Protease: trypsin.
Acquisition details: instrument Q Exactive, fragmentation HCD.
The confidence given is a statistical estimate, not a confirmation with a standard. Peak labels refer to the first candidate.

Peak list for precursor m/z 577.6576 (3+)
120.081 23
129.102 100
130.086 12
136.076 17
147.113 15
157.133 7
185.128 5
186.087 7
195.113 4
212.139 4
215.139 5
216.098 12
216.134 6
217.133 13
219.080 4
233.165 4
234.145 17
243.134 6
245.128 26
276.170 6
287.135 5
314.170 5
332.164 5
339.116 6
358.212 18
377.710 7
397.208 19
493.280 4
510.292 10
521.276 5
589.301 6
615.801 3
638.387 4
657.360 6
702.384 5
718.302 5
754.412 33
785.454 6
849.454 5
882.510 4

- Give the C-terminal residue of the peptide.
  Lysine (K)

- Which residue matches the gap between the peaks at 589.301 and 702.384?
  The two peaks differ by 113.083; this matches leucine or isoleucine (L/I), residue mass 113.084.

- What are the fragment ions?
  - 147.113: y1 +K
- 234.145: y2 +S
- 397.208: y3 +Y
- 510.292: y4 +I
- 657.360: y5 +F
- 754.412: y6 +P
- 377.710: y6^2
- 882.510: y7 +K
- 589.301: b5
- 702.384: b6 +L
- 849.454: b7 +F
- 129.102: y1-H2O
- 130.086: y1-NH3
- 216.134: y2-H2O
- 212.139: b2-CH4SO
- 638.387: b6-CH4SO
- 785.454: b7-CH4SO
- 157.133: internal AL-CO
- 185.128: internal AL
- 215.139: internal LE-CO
- 217.133: internal PF-CO
- 219.080: internal M[+15.9949]A
- 243.134: internal LE
- 245.128: internal PF
- 276.170: internal FK
- 314.170: internal ALE
- 332.164: internal M[+15.9949]AL
- 358.212: internal PFI
- 521.276: internal PFIY
- 120.081: imm. F
- 136.076: imm. Y

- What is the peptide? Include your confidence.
    KM[+15.9949]ALELFKPFIYSK, probability 99%

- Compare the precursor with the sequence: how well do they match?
  theoretical_mz=577.6565; error=+1.9 ppm.